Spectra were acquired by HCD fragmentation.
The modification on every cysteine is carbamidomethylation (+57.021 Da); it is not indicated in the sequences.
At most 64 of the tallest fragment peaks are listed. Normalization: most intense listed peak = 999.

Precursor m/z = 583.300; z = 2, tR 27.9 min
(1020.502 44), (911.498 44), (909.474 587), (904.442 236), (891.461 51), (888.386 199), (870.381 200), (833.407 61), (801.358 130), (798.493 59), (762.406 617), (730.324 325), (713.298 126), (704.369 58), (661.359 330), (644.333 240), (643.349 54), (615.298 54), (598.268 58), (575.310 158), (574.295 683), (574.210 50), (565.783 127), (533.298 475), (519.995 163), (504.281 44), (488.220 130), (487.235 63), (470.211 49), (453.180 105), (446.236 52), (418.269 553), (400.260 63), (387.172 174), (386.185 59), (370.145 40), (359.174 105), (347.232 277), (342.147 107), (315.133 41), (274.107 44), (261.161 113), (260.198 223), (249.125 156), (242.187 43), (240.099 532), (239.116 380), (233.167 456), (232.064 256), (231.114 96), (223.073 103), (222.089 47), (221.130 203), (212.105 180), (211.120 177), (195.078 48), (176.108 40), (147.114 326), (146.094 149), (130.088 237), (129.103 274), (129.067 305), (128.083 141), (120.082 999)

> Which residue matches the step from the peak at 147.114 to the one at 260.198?
Measured gap 113.084 versus residue mass 113.084: a match to leucine or isoleucine (L/I).

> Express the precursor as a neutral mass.
1164.585 Da, found by subtracting 1.00728 from the m/z and multiplying the difference by 2.

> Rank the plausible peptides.
QQFTQDASLK
P(correct): 99%

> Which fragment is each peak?
immonium F = 120.082, y1-H2O = 129.103, y1-NH3 = 130.088, y1 = 147.114, internal-FT-CO = 221.130, internal-FT-H2O = 231.114, b2-H2O = 239.116, b2-NH3 = 240.099, y2-H2O = 242.187, internal-FT = 249.125, y2 = 260.198, internal-DAS = 274.107, internal-QDA = 315.133, y3 = 347.232, b3-H2O = 386.185, b3-NH3 = 387.172, y4-H2O = 400.260, y4 = 418.269, y8-H2O 2+ = 446.236, b4-H2O = 487.235, b4-NH3 = 488.220, y5 = 533.298, precursor-H2O 2+ = 574.295, b5-H2O = 615.298, y6-H2O = 643.349, y6-NH3 = 644.333, y6 = 661.359, b6-H2O = 730.324, y7 = 762.406, b7-H2O = 801.358, b8-H2O = 888.386, y8-H2O = 891.461, y8 = 909.474, y9-NH3 = 1020.502

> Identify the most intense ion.
m/z 120.082 = immonium F; the immonium ion of phenylalanine.